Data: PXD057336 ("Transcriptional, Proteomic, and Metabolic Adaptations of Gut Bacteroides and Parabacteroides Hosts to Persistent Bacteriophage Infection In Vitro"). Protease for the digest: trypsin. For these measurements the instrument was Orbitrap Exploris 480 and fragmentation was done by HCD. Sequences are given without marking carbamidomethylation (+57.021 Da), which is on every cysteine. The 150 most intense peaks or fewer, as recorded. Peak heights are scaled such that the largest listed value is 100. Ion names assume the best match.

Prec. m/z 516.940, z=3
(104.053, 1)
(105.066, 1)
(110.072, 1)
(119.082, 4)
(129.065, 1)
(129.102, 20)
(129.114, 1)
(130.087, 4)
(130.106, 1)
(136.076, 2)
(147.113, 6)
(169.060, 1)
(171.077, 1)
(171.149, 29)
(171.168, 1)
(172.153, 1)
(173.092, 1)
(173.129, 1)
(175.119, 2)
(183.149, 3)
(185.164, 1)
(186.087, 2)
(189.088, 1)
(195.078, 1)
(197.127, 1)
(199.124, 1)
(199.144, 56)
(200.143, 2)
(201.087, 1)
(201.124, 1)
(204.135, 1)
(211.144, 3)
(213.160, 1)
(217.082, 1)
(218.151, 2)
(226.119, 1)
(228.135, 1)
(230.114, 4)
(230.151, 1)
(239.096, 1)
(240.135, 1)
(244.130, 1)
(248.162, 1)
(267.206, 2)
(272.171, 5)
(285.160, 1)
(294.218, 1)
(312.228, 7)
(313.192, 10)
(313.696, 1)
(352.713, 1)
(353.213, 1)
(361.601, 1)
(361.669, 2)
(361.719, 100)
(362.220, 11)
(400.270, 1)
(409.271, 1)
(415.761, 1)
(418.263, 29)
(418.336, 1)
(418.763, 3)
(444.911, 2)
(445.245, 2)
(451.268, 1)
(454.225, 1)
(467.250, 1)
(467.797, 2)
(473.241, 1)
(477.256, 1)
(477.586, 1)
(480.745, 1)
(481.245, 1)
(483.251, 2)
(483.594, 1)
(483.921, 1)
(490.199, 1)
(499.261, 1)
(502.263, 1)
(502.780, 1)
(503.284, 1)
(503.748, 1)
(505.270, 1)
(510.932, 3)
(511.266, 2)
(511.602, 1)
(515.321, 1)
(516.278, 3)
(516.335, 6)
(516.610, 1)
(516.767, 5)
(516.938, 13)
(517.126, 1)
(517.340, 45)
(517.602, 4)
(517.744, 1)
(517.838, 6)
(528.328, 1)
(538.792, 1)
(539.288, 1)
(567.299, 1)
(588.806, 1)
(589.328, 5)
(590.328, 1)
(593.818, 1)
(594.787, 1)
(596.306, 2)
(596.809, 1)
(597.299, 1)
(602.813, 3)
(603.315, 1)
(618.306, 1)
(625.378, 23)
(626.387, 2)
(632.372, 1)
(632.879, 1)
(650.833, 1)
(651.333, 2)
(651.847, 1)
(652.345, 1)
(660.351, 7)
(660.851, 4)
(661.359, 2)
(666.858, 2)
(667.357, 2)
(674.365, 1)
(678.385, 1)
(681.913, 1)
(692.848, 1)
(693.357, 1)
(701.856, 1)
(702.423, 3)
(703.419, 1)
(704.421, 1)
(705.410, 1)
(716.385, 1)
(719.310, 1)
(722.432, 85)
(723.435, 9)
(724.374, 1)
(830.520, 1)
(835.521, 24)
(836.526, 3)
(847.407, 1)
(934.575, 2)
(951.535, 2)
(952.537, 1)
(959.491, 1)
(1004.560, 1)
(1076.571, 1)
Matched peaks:
y1 +K 147.113
y2 +A 218.151
y6 589.328
y7 +L 702.423
y8 +K 830.520
y8^2+ 415.761
y10 +MD 1076.571
y10^2+ 538.792
y11^2+ +D 596.306
y12^2+ +K 660.351
y13^2+ +Q 724.374
b2 +TQ 230.114
b4 +KD 473.241
b6 +MD 719.310
b7 +K 847.407
b8^2+ +L 480.745
b13^2+ 701.856
y1-18 129.102
y1-17 130.087
y2-17 201.124
y12-17^2+ 651.847
b13-18^2+ 692.848
precursor-18^3+ 510.932
precursor^3+ 516.938
imm. M 104.053
y1-18 isotope 130.106
b8^2+ isotope 481.245
precursor-18^3+ isotope 511.266
precursor-18^3+ 2nd isotope 511.602
y6 isotope 590.328
y11^2+ isotope 596.809
y12-17^2+ isotope 652.345
y12^2+ isotope 660.851
Likeliest peptide: TQKDMDKLSNGLAK, 90%
Monoisotopic mass: 1547.7977 Da
Share of listed intensity explained: 14%
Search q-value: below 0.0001
Residues the ladder does not order: M5-D6, S9-L12
Probably mixed in: VVLPPQKPR/2 at m/z 517.33, with y1 175.119, b2 199.144, y2 272.171, b3 312.228, y3 400.270, y4 528.328, y5 625.378, y6 722.432, y7 835.521